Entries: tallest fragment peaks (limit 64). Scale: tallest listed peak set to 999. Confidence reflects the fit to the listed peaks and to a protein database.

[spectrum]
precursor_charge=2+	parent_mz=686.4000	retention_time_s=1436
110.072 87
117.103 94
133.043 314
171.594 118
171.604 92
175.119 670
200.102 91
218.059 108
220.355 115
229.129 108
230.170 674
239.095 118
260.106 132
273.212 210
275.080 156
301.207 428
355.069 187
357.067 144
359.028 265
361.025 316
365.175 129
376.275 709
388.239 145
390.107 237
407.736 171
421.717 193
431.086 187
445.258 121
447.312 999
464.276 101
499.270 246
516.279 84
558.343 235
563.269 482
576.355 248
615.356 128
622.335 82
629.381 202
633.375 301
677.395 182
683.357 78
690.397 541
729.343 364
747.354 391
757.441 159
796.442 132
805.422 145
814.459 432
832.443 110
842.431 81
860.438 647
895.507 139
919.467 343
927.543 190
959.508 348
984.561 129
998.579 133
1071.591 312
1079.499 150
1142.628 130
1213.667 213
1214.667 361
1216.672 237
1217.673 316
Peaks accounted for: cleaved tag = 230.170; y1 = 175.119; b7 = 814.459; b1 = 301.207; y11 = 1071.591; b4 = 558.343; a1 = 273.212; b5 = 629.381; b8 = 927.543; parent-H2O++ = 677.395; b6 = 757.441; b2 = 388.239; b9 = 998.579; b7-H2O = 796.442; y10 = 984.561; y6 = 615.356; b3 = 445.258; y2-NH3 = 229.129; y9++ = 464.276
First choice: [TMT6plex]-ASGLAQGIAQAR, very high, 99%
PTMs: a TMT 6/10/11-plex tag on the N-terminus; Calculated monoisotopic mass: 1370.7833 Da; Error: +1.6 ppm; Order taken from the database: Q10-A11

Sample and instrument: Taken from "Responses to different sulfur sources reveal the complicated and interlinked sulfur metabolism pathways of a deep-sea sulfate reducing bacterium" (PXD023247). The sample material stems from Oceanidesulfovibrio marinus. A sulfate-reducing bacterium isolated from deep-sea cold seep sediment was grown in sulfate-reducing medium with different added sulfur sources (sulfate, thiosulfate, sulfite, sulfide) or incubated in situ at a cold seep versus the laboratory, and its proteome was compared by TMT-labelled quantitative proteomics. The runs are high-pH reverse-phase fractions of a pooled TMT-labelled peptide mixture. Sample details: run type: fraction series; strain: CS1; material: cells. Digestion protease: trypsin. Mass spectrometer: Q Exactive Plus. Fragmentation method: HCD.